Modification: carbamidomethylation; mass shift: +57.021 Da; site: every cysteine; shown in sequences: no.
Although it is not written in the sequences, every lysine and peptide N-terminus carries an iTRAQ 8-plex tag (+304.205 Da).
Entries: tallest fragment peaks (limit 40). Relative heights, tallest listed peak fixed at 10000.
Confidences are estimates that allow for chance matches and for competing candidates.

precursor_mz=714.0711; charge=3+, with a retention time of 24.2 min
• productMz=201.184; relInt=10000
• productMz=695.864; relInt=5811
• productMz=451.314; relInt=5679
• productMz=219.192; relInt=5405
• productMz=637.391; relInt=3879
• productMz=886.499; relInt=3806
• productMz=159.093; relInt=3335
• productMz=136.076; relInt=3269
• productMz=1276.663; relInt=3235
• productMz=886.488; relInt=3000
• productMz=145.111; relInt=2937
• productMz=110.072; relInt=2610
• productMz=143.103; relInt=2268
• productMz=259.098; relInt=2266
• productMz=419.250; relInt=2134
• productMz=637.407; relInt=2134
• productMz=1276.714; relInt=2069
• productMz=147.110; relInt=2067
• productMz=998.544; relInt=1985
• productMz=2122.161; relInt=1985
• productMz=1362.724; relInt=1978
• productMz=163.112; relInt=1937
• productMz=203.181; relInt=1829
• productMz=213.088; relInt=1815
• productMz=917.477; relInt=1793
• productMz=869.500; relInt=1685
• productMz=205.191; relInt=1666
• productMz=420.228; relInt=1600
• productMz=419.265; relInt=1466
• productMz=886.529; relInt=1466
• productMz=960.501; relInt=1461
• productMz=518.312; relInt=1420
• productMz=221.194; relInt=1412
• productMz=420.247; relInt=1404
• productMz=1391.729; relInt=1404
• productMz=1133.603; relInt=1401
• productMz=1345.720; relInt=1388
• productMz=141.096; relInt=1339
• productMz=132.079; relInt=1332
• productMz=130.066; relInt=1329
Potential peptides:
* NVRPDYLNNIWK - 0.99
Formula: C84[13C]14H154N26[15N]2O25 | Error: -6.3 ppm | Share of listed intensity explained: 32% | Backbone bonds with an ion: 7 of 11 | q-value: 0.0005 | Neutral mass: 2139.191 Da | Stretches of unproven order: R3-D5, Y6-N8
Interpreted peaks: immonium Y at 136.08 | immonium W at 159.09 | b1+ at 419.25 | y1+ at 451.31 | b2+ at 518.31 | y2+ at 637.39 | b9++ at 695.86 | b5+ at 886.50 | b8+ at 1276.66

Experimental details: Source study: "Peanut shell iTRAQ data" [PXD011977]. Sample: Arachis hypogaea. Proteins were cut into peptides with trypsin. The instrument used was TripleTOF 5600.